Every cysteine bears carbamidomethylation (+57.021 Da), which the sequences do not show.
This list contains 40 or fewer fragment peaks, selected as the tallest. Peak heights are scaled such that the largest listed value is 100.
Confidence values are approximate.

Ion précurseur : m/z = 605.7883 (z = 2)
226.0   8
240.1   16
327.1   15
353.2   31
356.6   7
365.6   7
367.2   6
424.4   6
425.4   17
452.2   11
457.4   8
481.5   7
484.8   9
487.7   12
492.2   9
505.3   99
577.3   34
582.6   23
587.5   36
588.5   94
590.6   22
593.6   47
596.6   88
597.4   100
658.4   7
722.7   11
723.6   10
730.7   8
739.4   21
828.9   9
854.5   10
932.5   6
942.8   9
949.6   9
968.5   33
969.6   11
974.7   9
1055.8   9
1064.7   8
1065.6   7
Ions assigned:
- 226.0: b_2-NH3+
- 327.1: y_5++
- 425.4: y_3+
- 484.8: y_8++
- 596.6: p-H2O++
- 658.4: b_6+
- 739.4: y_6+
- 854.5: y_7+
- 932.5: b_8-NH3+
- 949.6: b_8+
- 968.5: y_8+
- 969.6: y_8+ M+1
- 1064.7: b_9+
Suggested sequence: NQNDSVKYDK
Est. probability: 99%
Monoisotopic mass: 1209.5626 Da; Error: -0.4 ppm; Matched intensity: 27%; Bonds covered: 8 of 9; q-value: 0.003; Neutral mass: 1209.562 Da; Cleavage: one end was not made by the enzyme

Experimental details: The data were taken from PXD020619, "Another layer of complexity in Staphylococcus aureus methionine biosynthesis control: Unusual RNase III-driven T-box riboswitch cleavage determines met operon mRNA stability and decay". The sample was obtained from Staphylococcus aureus subsp. aureus str. Newman. Sample conditions: strain: Newman; material: cells; medium: chemically defined medium without methionine; treatment: methionine addition after methionine deprivation; dose: 10 mM methionine. Protease: trypsin. MS2 resolution: low (0.5 m/z tolerance).